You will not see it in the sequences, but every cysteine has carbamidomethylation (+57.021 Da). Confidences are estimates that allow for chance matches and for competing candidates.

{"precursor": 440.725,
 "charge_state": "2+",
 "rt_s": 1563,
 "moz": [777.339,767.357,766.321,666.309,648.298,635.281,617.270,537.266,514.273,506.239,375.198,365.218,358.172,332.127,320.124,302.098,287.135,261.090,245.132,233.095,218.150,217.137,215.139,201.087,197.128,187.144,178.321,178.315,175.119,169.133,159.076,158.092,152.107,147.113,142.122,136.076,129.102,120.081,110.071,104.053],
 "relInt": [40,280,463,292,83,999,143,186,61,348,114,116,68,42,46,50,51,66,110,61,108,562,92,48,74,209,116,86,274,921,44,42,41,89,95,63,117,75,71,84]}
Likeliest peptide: LTEGDFAK - high, 98%
Chemical formula: C39H61N9O14
Intensity explained: 27%
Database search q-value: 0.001
Order not shown by the fragments: G4-D5
Assigned peaks:
147.113 → y1+ +K
218.150 → y2+ +A
365.218 → y3+ +F
537.266 → y5+ +GD
666.309 → y6+ +E
767.357 → y7+ +T
215.139 → b2+ +LT
129.102 → y1-H2O+
648.298 → y6-H2O+
197.128 → b2-H2O+
187.144 → a2+
302.098 → EGD internal
320.124 → GDF internal
120.081 → immonium F
Likely interfering peptide: LMEMAER (2+, m/z 440.21): y1+ 175.119, b2+ 245.132, y3+ 375.198, y4+ 506.239, y5+ 635.281, y6+ 766.321

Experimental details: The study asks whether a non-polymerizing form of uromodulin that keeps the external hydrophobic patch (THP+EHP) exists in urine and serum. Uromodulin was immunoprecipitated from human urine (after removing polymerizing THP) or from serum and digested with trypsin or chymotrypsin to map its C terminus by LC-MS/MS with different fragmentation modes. Experimental condition: organism: Homo sapiens; method: Orbitrap Fusion Lumos, trypsin digest, EThcD. Digested with trypsin. For these spectra the fragmentation method was HCD.